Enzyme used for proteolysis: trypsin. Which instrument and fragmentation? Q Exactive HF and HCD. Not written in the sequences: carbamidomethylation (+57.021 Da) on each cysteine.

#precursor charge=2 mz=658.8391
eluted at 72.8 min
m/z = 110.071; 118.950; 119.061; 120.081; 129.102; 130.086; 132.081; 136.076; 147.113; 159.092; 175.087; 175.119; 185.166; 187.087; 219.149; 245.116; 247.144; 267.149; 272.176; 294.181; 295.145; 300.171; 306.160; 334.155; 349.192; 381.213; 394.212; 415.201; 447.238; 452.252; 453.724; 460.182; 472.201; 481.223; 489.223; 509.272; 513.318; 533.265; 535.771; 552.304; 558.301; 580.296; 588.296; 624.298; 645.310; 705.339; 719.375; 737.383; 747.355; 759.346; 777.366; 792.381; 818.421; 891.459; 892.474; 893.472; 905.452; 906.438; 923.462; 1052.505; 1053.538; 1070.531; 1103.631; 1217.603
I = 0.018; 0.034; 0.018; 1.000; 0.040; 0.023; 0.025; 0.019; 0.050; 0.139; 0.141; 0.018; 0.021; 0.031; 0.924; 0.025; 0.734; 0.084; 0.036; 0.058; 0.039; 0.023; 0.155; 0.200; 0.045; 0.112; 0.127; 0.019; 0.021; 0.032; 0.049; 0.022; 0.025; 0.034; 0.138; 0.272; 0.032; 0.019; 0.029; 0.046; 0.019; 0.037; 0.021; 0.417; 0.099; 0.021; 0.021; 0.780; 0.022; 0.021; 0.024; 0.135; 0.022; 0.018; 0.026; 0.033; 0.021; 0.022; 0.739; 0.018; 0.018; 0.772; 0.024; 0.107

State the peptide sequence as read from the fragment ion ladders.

Precursor m/z 658.8391, charge 2+, neutral mass 1315.664 Da.

y fragments, read from the C-terminus, starting with one water and one proton (19.018):
y1 147.113: +128.095 = K
y2 294.181: +147.068 = F
y3 381.213: +87.032 = S
y4 452.252: +71.039 = A
y5 509.272: +57.020 = G
y6 624.298: +115.026 = D
y7 737.383: +113.085 = L/I
y8 923.462: +186.079 = W
y9 1070.531: +147.069 = F
y10 1217.603: +147.072 = F
Last y -> MH+ (whole peptide): 99.07 = V

b series, read from the N-terminus, beginning at a proton (1.007):
b2 247.144: +246.137 = a gap that fits F + V (order open)
b3 394.212: +147.068 = F
b4 580.296: +186.084 = W

Record: peptide VFFWIDGASFK, matched; mass 1315.660 Da, calculated. The steps do not tell L from I, so the letters chosen there are not shown by the ladders.

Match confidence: 99%
Peaks accounted for: [(120.08, "Imm-F"), (129.10, "y1-18"), (130.09, "y1-17"), (147.11, "y1"), (159.09, "Imm-W"), (219.15, "a2"), (247.14, "b2"), (267.15, "FF-28 internal"), (272.18, "WI-28 internal"), (294.18, "y2"), (295.15, "FF internal"), (300.17, "WI internal"), (306.16, "FW-28 internal"), (334.16, "FW internal"), (381.21, "y3"), (394.21, "b3"), (415.20, "WID internal"), (447.24, "FWI internal"), (452.25, "y4"), (453.72, "y8-17^2"), (481.22, "FFW internal"), (509.27, "y5"), (535.77, "y9^2"), (580.30, "b4"), (624.30, "y6"), (719.38, "y7-18"), (737.38, "y7"), (905.45, "y8-18"), (906.44, "y8-17"), (923.46, "y8"), (1070.53, "y9"), (1217.60, "y10")]